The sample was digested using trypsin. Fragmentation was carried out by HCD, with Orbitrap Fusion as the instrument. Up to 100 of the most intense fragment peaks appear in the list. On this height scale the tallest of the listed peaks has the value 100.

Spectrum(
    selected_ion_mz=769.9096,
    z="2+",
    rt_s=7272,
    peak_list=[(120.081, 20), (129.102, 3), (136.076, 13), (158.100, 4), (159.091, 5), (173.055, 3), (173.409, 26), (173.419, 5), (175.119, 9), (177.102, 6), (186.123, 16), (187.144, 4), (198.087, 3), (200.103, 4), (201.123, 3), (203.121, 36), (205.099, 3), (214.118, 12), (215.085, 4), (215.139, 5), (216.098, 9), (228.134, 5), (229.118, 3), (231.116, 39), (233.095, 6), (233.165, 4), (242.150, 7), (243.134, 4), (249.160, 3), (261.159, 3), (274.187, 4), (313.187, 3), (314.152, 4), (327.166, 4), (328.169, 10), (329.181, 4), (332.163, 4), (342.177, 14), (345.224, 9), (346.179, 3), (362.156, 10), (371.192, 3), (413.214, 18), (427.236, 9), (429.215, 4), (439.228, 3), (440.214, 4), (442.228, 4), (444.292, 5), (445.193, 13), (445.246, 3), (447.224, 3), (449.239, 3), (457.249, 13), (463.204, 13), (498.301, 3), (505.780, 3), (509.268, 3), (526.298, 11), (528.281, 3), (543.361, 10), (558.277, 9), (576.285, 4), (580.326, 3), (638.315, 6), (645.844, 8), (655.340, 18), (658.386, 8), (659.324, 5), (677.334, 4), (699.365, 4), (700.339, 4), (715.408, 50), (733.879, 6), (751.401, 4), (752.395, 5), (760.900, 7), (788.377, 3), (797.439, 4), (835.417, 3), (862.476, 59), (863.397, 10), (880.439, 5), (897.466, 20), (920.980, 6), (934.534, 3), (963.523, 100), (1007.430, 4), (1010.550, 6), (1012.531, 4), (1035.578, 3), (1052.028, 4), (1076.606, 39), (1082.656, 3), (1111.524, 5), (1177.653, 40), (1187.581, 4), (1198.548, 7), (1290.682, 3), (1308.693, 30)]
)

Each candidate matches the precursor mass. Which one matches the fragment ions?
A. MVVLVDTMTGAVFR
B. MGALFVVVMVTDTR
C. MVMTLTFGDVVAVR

C fits best.

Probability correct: 0.99
Fragment assignments: y1 +R at 175.119, y2 +V at 274.187, y3 +A at 345.224, y4 +V at 444.292, y5 +V at 543.361, y6 +D at 658.386, y7 +G at 715.408, y8 +F at 862.476, y9 +T at 963.523, y10 +L at 1076.606, y11 +T at 1177.653, y12 +M at 1308.693, b2 +MV at 231.116, b3 +M at 362.156, b4 +T at 463.204, b5 +L at 576.285, b6 +T at 677.334, y11-H2O++ at 580.326, y12-H2O at 1290.682, y12-H2O++ at 645.844, b4-H2O at 445.193, b5-H2O at 558.277, b6-H2O at 659.324, a2 at 203.121, p-H2O++ at 760.900, int(GD) at 173.055, int(TL-CO) at 187.144, int(MT-CO) at 205.099, int(MT-H2O) at 215.085, int(TL) at 215.139, int(MT) at 233.095, int(VMT-H2O) at 314.152, int(MTL-H2O) at 328.169, int(VMT) at 332.163, int(MTL) at 346.179, int(GDVV) at 371.192, int(VMTL) at 445.246, int(MTLT) at 447.224, Imm-F at 120.081